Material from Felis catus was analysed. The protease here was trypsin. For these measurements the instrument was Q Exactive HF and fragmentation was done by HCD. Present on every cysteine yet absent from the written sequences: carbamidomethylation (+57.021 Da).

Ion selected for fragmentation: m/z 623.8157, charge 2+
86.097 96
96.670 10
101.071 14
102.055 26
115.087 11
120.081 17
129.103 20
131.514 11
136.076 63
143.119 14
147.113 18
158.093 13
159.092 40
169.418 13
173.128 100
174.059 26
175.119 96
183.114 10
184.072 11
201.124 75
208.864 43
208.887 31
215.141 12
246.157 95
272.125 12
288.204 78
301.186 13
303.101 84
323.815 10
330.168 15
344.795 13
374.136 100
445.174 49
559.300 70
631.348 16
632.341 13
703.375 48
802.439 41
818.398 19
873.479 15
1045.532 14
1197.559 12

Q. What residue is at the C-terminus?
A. Arginine, written R.

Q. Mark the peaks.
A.
175.119	y1
246.157	y2
632.341	y6
703.375	y7
802.439	y8
873.479	y9
174.059	b1
303.101	b2
374.136	b3
445.174	b4
158.093	y1-NH3
215.141	int(LT)
272.125	int(EAA)
86.097	L/I immonium
102.055	E immonium

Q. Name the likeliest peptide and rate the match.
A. [Acetyl]-MEAAVALTGDAR
Confidence: 99%

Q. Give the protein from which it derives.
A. Selenocysteine lyase (SCLY, A0ABI7X0A7), residues 1 to 12.